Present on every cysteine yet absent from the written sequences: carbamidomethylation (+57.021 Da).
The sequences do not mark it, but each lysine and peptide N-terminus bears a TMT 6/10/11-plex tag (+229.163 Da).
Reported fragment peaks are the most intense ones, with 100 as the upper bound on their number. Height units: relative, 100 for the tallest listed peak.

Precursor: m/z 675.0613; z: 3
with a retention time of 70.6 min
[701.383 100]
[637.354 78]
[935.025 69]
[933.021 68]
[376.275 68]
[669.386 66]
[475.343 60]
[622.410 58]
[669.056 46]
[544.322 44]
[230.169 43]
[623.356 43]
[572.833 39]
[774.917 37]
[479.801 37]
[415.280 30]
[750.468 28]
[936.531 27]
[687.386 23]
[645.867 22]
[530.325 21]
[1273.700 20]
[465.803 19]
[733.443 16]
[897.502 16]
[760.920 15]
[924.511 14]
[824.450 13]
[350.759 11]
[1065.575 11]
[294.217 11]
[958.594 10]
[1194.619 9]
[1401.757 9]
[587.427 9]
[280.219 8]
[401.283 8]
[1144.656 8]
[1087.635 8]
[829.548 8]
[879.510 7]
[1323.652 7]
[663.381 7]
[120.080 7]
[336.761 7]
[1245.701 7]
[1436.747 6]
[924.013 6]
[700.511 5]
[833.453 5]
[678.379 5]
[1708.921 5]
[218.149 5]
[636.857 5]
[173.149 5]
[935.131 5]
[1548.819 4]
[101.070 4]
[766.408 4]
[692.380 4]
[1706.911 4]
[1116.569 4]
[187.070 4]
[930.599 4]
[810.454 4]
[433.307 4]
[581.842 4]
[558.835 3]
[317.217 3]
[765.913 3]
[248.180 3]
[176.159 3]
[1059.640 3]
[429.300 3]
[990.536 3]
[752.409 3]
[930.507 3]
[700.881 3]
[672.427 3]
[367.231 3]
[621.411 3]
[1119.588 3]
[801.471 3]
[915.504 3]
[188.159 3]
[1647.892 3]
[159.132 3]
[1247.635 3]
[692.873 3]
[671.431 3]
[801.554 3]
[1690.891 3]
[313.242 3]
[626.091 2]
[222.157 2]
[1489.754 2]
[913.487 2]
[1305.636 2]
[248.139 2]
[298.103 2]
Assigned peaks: 376.28 = y1; 475.34 = y2; 622.41 = y3; 750.47 = y4; 879.51 = y5; 936.53 = y6; 1065.58 = y7; 1194.62 = y8; 1323.65 = y9; 1436.75 = y10; 587.43 = b1; 294.22 = b1^2; 700.51 = b2; 350.76 = b2^2; 829.55 = b3; 415.28 = b3^2; 958.59 = b4; 479.80 = b4^2; 1087.64 = b5; 544.32 = b5^2; 1144.66 = b6; 572.83 = b6^2; 1273.70 = b7; 637.35 = b7^2; 1401.76 = b8; 701.38 = b8^2; 1548.82 = b9; 774.92 = b9^2; 1647.89 = b10; 824.45 = b10^2; 733.44 = y4-NH3; 1305.64 = y9-H2O; 692.38 = b8-H2O^2; 692.87 = b8-NH3^2; 765.91 = b9-H2O^2; 766.41 = b9-NH3^2; 801.55 = a3; 930.60 = a4; 1059.64 = a5; 1245.70 = a7; 669.06 = precursor-H2O^3; 669.39 = precursor-NH3^3; 187.07 = internal EG; 101.07 = Imm-Q; 120.08 = Imm-F; 230.17 = intact tag
Putative peptide: KLEEEGEQFVK (firm, 99%)
Calculated mass: 2022.1606 Da
Error: +0.7 ppm
Intensity explained: 67%
Bonds covered: 10 of 10

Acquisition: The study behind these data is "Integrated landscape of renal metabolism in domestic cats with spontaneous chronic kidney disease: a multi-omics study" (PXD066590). The specimen is from Felis catus. Protein cleavage by trypsin. Which instrument? Orbitrap Fusion Lumos.